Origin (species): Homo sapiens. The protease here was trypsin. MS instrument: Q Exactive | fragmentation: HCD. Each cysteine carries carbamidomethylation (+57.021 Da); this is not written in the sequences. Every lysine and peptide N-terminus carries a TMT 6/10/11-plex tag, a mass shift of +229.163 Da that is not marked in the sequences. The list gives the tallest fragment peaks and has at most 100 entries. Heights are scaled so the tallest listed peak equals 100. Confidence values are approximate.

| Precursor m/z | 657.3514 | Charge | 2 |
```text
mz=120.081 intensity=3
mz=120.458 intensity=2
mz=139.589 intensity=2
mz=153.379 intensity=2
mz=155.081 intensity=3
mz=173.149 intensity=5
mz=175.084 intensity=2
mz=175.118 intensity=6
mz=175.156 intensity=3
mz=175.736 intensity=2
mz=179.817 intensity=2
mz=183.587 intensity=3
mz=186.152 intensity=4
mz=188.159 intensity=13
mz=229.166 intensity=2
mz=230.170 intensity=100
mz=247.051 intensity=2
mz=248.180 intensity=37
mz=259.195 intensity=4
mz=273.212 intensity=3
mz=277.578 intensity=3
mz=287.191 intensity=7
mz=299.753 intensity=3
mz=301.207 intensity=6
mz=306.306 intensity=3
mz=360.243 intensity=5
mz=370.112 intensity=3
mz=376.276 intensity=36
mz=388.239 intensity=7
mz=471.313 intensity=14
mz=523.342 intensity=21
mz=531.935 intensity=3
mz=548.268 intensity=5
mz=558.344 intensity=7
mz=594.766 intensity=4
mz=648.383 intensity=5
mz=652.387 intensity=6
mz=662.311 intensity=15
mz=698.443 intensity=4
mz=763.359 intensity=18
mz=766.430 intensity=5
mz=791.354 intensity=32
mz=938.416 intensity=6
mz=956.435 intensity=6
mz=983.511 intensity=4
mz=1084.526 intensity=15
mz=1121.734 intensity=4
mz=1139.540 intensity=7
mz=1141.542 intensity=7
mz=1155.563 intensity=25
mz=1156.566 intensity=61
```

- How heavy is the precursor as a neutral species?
  M = (m/z − 1.00728) × 2 = 1312.688 Da.

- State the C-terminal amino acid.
  That is lysine (K).

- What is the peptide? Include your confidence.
  GTCNEFK (confidence 99%)

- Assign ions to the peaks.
  120.08 F immonium, 230.17 cleaved tag, 259.20 a1, 287.19 b1, 360.24 a2, 376.28 y1, 388.24 b2, 523.34 y2, 548.27 b3, 652.39 y3, 662.31 b4, 763.36 a5, 766.43 y4, 791.35 b5, 938.42 b6